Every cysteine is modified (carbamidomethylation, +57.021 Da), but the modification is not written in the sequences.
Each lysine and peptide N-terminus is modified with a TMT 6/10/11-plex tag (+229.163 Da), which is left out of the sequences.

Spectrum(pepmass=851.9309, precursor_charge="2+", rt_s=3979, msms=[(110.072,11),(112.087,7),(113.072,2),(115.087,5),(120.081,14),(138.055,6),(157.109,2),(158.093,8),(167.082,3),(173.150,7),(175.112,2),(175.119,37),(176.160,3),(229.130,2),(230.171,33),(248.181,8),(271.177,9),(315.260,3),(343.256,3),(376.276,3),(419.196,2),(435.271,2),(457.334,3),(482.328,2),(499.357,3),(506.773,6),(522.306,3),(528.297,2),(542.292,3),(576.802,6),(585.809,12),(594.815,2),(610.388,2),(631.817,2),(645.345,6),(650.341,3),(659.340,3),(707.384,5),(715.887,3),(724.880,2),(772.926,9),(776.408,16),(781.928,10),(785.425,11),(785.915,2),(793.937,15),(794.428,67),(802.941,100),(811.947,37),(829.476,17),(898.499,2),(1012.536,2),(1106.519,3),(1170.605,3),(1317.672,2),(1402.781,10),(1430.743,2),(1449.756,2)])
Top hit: IRQSDS[Phospho]NASFLR
Certainty: almost certain, 98%
Modified residues: phosphorylation on S6; Molecular formula: C66[13C]4H117N21[15N]O25P; Precursor mass error: +4.1 ppm; Explained intensity: 56%; Bond coverage: 7 of 11; From protein: Isoform 2 of Ankyrin-2 (Ank2, Q8C8R3-2); Protein's organism: Mus musculus
Fragment annotation: 175.119 y1 +R, 435.271 y3 +FL, 522.306 y4 +S, 707.384 y6 +NA, 343.256 b1 +I, 499.357 b2 +R, 829.476 b5 +QSD, 157.109 y1-H2O, 158.093 y1-NH3, 271.177 y2-NH3, 776.408 y7-H3PO4, 1106.519 y10-H3PO4, 631.817 y11-H3PO4^2, 482.328 b2-NH3, 610.388 b3-NH3, 898.499 b6-H3PO4, 1012.536 b7-H3PO4, 506.773 b7-H3PO4^2, 542.292 b8-H3PO4^2, 1170.605 b9-H3PO4, 585.809 b9-H3PO4^2, 1317.672 b10-H3PO4, 659.340 b10-H3PO4^2, 715.887 b11-H3PO4^2, 315.260 a1, 802.941 p-H3PO4^2, 112.087 immonium R-NH3, 120.081 immonium F, 230.171 cleaved tag

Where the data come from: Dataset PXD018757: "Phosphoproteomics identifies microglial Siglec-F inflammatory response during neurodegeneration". The sample is from Mus musculus. Sample details: method: TMT labelled, phosphopeptide enrichment, LC-MS/MS. Proteolysis: trypsin. Spectra were acquired by HCD fragmentation.